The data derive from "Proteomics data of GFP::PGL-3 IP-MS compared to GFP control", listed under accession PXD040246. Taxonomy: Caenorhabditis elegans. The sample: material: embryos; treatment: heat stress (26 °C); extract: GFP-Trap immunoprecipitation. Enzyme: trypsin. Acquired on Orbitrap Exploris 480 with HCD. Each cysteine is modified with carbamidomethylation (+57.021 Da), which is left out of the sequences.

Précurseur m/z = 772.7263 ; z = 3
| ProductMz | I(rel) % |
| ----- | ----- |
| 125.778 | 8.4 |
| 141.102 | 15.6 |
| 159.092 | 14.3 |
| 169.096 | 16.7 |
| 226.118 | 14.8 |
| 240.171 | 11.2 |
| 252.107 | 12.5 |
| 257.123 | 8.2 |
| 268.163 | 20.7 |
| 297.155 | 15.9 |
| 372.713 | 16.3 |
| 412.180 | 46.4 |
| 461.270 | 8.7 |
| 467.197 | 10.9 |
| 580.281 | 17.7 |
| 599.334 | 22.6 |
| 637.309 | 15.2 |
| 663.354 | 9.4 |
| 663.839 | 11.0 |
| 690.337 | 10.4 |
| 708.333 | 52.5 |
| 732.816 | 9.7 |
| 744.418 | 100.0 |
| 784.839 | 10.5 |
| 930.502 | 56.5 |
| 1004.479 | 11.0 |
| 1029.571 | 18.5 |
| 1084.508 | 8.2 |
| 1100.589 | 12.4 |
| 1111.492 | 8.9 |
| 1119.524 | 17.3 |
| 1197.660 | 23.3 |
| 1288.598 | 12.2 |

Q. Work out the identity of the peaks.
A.
y8: 744.418
y9: 930.502
b7: 708.333
internal PAQD: 412.180
y12: 1197.660
y12 2+: 599.334
internal PAV: 268.163
y10: 1029.571
b5: 580.281
b11: 1119.524
internal AP: 169.096
y8 2+: 372.713
internal PAQ: 297.155
internal AP-CO: 141.102
b6: 637.309
internal GAP: 226.118
imm. W: 159.092
b2: 252.107
y11: 1100.589
b10: 1004.479
b4: 467.197
b7-H2O: 690.337
y5: 461.270

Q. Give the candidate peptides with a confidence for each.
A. NHNTIGAPAQDPAVWPSVAAATK
Est. probability: 0.99